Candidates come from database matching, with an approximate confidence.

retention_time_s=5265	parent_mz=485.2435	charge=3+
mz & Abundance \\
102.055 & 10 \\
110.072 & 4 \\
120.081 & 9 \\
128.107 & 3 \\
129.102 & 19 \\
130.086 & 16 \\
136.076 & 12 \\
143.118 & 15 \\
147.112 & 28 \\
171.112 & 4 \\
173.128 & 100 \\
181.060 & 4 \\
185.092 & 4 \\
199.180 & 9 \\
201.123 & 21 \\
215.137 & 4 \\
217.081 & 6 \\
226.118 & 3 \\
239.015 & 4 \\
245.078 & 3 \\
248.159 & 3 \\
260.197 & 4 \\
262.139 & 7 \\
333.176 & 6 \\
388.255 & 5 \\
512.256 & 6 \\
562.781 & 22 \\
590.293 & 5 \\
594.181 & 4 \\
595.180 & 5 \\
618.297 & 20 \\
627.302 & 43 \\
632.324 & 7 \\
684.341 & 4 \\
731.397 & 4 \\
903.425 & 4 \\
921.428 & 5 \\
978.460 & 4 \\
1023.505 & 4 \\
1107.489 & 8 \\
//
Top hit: SLETYERLEADK (confidence 0.99)
Mods: none
Calculated mass: 1452.7096 Da
Precursor error: -0.7 ppm
From protein: Vacuolar protein sorting-associated protein 72 homolog (VPS72, Q15906)
Neutral mass: 1452.709 Da
Order not fixed by the main ion series: S1-L2, Y5-E6, R7-E9
Annotation: 102.055 [Imm-E], 129.102 [y1-H2O], 130.086 [y1-NH3], 136.076 [Imm-Y], 147.112 [y1], 173.128 [a2], 201.123 [b2], 262.139 [y2], 333.176 [y3], 512.256 [y8 2+], 562.781 [y9 2+], 618.297 [y10-H2O 2+], 627.302 [y10 2+], 731.397 [y6], 1023.505 [y8]

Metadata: Organism: Homo sapiens. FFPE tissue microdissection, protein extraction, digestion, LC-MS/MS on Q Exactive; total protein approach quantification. Recorded for this sample: material: colorectal tissue, microdissected cells (FFPE); clinical group: normal mucosa. Enzyme: trypsin. How were the ions fragmented? By HCD.